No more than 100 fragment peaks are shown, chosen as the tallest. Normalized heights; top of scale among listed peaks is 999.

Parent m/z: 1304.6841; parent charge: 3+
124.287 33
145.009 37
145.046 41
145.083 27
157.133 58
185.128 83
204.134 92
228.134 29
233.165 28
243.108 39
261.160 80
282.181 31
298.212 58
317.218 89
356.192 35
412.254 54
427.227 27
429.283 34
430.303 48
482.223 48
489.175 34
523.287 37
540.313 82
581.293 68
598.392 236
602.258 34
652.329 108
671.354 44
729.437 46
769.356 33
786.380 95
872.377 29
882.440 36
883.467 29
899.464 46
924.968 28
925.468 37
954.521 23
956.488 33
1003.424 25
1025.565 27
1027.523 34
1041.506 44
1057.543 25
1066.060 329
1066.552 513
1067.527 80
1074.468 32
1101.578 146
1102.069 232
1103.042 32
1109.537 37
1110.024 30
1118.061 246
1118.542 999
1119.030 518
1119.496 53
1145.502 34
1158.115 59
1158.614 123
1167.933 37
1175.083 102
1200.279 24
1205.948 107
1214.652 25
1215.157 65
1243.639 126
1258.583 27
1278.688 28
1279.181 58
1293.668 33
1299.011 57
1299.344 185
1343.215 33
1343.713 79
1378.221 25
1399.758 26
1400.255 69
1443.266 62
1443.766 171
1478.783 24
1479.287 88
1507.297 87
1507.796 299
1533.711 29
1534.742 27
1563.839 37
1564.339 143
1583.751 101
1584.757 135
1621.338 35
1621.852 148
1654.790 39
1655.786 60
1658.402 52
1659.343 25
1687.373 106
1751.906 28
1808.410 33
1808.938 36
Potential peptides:
  ALLNQMDLGASLEQLLAPGKANSFRDSENVMPALLGK	firm
Chemical formula: C170H283N47O54S2
Backbone bonds with an ion: 23 of 36
Source protein: Sulfatase (Amuc_0121, B2ULS2)
Residues: 388-424
Observed mass: 3911.030 Da
Order not shown by the fragments: A1-L2, P18-K20, A21-D26, S27-V30, P32-A33, G36-K37
What each peak is: 157.13 -> a2, 185.13 -> b2, 204.13 -> y2, 282.18 -> internal LAP, 298.21 -> b3, 317.22 -> y3, 356.19 -> internal LNQ, 412.25 -> b4, 430.30 -> y4, 489.18 -> internal NQMD, 523.29 -> b5-NH3, 540.31 -> b5, 598.39 -> y6, 671.35 -> b6, 729.44 -> y7, 769.36 -> b7-NH3, 786.38 -> b7, 882.44 -> b8-NH3, 899.46 -> b8, 924.97 -> y17^2, 925.47 -> y17^2 13C, 956.49 -> b9, 1027.52 -> b10, 1057.54 -> y20-NH3^2, 1066.06 -> y20^2, 1101.58 -> y21^2, 1158.12 -> y22^2, 1158.61 -> y11, 1214.65 -> y23^2, 1215.16 -> y23^2 13C, 1278.69 -> y24^2, 1279.18 -> y24^2 13C, 1299.01 -> p-NH3^3, 1299.34 -> p-NH3^3 13C, 1343.22 -> y25^2, 1343.71 -> y25^2 13C, 1399.76 -> y26^2, 1400.26 -> y26^2 13C, 1443.27 -> y27^2, 1443.77 -> y27^2 13C, 1478.78 -> y28^2, 1507.30 -> y29^2, 1507.80 -> y29^2 13C, 1563.84 -> y30^2, 1621.34 -> y31^2
Further peaks fit a co-eluting peptide: LFIPGPTEVAPEVLAAMSGPMMGHR/2 at m/z 1304.66, with 261.16 -> b2, 1003.42 -> y9, 1025.57 -> b10, 1074.47 -> y10, 1145.50 -> y11, 1258.58 -> y12, 1583.75 -> y15, 1654.79 -> y16

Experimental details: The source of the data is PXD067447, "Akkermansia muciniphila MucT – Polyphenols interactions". The specimen is from Akkermansia muciniphila ATCC BAA-835. Sample conditions: strain: MucT (ATCC BAA-835); material: cells; medium: basal medium; treatment: vehicle control; time: 21 h. Proteolysis was carried out with trypsin. Fragmentation by HCD; spectra measured on Orbitrap Exploris 480.